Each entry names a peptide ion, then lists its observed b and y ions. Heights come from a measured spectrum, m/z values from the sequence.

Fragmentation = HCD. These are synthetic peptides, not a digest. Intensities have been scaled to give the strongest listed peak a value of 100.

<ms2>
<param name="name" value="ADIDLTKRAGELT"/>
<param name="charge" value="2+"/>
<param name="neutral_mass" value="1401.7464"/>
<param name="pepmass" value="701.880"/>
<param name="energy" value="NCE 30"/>
<mz>120.066 187.071 233.150 300.155 415.182 490.251 492.777 494.793 521.288 528.266 552.306 585.809 608.848 629.314 642.351 646.352 666.362 774.447 875.495 913.510 984.547 988.579 1041.569 1103.605 1170.611 1216.690</mz>
<rel>10 22 11 21 54 2 12 27 3 13 32 32 100 7 42 22 22 32 61 7 17 27 2 38 9 5</rel>
<ann>"y1" "b2" "y2" "b3" "b4" "y5" "b9^2" "y9^2" "b10^2" "b5" "y10^2" "b11^2" "y11^2" "b6" "b12^2" "y6" "y12^2" "y7" "y8" "b8" "b9" "y9" "b10" "y10" "b11" "y11"</ann>
</ms2>

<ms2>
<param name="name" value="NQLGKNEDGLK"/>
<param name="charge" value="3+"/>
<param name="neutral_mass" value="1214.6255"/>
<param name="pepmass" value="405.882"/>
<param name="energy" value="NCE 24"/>
<mz>147.113 243.109 260.197 317.218 356.193 402.217 413.214 430.727 432.245 487.269 551.299 561.288 675.331 803.426 860.447</mz>
<rel>9 20 1 17 4 7 1 100 10 79 5 6 17 2 5</rel>
<ann>"y1" "b2" "y2" "y3" "b3" "y7^2" "b4" "y8^2" "y4" "y9^2" "y10^2" "y5" "y6" "y7" "y8"</ann>
</ms2>

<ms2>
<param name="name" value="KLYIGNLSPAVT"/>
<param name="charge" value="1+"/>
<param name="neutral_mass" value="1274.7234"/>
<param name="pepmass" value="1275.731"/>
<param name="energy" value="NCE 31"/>
<mz>387.224 405.250 474.256 518.334 575.355 689.398 802.482 889.514 1057.604 1156.672</mz>
<rel>41 16 7 24 15 26 56 100 18 42</rel>
<ann>"y4" "b3" "y5" "b4" "b5" "b6" "b7" "b8" "b10" "b11"</ann>
</ms2>

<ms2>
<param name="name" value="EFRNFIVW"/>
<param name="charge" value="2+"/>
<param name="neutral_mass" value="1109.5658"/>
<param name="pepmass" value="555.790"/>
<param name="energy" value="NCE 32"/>
<mz>205.097 304.166 347.669 433.219 547.262 694.331 807.415 906.483</mz>
<rel>88 29 5 5 6 56 100 76</rel>
<ann>"y1" "y2" "b5^2" "b3" "b4" "b5" "b6" "b7"</ann>
</ms2>

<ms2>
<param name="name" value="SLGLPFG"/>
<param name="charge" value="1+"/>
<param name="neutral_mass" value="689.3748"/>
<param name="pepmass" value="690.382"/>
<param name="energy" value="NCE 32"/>
<mz>201.123 223.108 258.145 320.160 371.229 433.245 468.282</mz>
<rel>10 12 43 100 3 2 1</rel>
<ann>"b2" "y2" "b3" "y3" "b4" "y4" "b5"</ann>
</ms2>

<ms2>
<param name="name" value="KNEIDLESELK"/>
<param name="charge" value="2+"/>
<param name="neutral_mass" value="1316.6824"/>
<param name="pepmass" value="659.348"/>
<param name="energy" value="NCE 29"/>
<mz>147.113 243.145 260.197 372.188 389.239 476.271 485.272 600.299 605.314 713.383 718.398 833.425 842.425 929.457 946.509 1058.500 1075.552 1171.584 1189.595</mz>
<rel>27 13 45 11 6 30 11 18 16 10 32 51 16 6 40 34 51 19 100</rel>
<ann>"y1" "b2" "y2" "b3" "y3" "y4" "b4" "b5" "y5" "b6" "y6" "y7" "b7" "b8" "y8" "b9" "y9" "b10" "y10"</ann>
</ms2>

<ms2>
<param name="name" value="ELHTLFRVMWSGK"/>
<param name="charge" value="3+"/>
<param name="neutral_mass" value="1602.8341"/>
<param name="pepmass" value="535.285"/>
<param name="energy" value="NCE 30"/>
<mz>147.113 204.134 243.134 291.166 380.193 432.231 449.251 477.246 481.241 505.766 562.308 564.305 612.832 657.345 681.361 707.354 729.372 737.903 1010.524 1123.608 1224.656</mz>
<rel>24 14 5 10 14 3 8 8 2 11 26 2 100 3 57 4 9 4 2 3 3</rel>
<ann>"y1" "y2" "b2" "y3" "b3" "y7^2" "b7^2" "y4" "b4" "y8^2" "y9^2" "b9^2" "y10^2" "b10^2" "y11^2" "y6" "b12^2" "y12^2" "y8" "y9" "y10"</ann>
</ms2>

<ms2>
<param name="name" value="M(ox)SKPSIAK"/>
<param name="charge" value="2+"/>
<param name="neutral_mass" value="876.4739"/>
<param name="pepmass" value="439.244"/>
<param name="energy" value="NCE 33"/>
<mz>147.113 218.150 235.075 258.163 322.211 331.234 363.170 365.727 418.266 515.319 547.254 643.414 660.339 730.446 731.376</mz>
<rel>52 35 10 8 4 8 7 5 9 100 8 15 10 15 5</rel>
<ann>"y1" "y2" "b2" "y5^2" "y6^2" "y3" "b3" "y7^2" "y4" "y5" "b5" "y6" "b6" "y7" "b7"</ann>
</ms2>

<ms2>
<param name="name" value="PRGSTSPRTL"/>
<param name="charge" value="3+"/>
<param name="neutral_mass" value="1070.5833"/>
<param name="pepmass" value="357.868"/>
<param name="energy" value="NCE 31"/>
<mz>127.584 132.102 156.095 199.611 233.150 243.655 254.161 311.183 389.251 398.215 486.303 499.262 573.336 586.294</mz>
<rel>1 2 1 2 2 11 21 5 12 11 100 15 15 1</rel>
<ann>"b2^2" "y1" "b3^2" "b4^2" "y2" "y4^2" "b2" "b3" "y3" "b4" "y4" "b5" "y5" "b6"</ann>
</ms2>

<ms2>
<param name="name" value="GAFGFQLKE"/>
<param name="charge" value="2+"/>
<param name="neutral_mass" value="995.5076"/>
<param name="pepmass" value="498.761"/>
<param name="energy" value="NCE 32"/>
<mz>129.066 148.060 276.134 276.155 332.687 333.156 389.239 434.732 480.224 517.298 664.366 721.388 868.456</mz>
<rel>18 19 12 45 6 58 27 18 18 17 28 100 31</rel>
<ann>"b2" "y1" "b3" "y2" "y5^2" "b4" "y3" "y7^2" "b5" "y4" "y5" "y6" "y7"</ann>
</ms2>

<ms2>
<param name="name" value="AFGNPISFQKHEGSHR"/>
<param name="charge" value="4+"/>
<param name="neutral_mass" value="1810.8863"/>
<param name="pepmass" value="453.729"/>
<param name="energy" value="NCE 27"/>
<mz>175.119 219.113 276.134 361.670 390.177 404.867 425.718 456.231 474.913 487.230 489.747 512.927 531.934 563.281 580.957 585.274 606.797 663.339 711.865 722.333 768.887 797.398 850.428</mz>
<rel>11 16 3 5 8 2 4 10 97 7 4 10 22 13 10 8 100 13 61 12 3 2 5</rel>
<ann>"y1" "b2" "b3" "y6^2" "b4" "y10^3" "y7^2" "y4" "y12^3" "b5" "y8^2" "y13^3" "y14^3" "y9^2" "y15^3" "y5" "y10^2" "y11^2" "y12^2" "y6" "y13^2" "y14^2" "y7"</ann>
</ms2>

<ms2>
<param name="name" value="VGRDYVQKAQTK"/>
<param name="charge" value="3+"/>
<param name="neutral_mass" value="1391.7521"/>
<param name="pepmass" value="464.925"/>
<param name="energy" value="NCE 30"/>
<mz>147.113 248.160 296.148 345.682 376.219 428.225 447.256 483.274 509.277 575.351 591.289 647.349 690.357 703.410 818.416</mz>
<rel>20 29 9 11 11 43 80 20 9 83 83 37 100 40 40</rel>
<ann>"y1" "y2" "b5^2" "b6^2" "y3" "b4" "y4" "y8^2" "b9^2" "y5" "b5" "y11^2" "b6" "y6" "b7"</ann>
</ms2>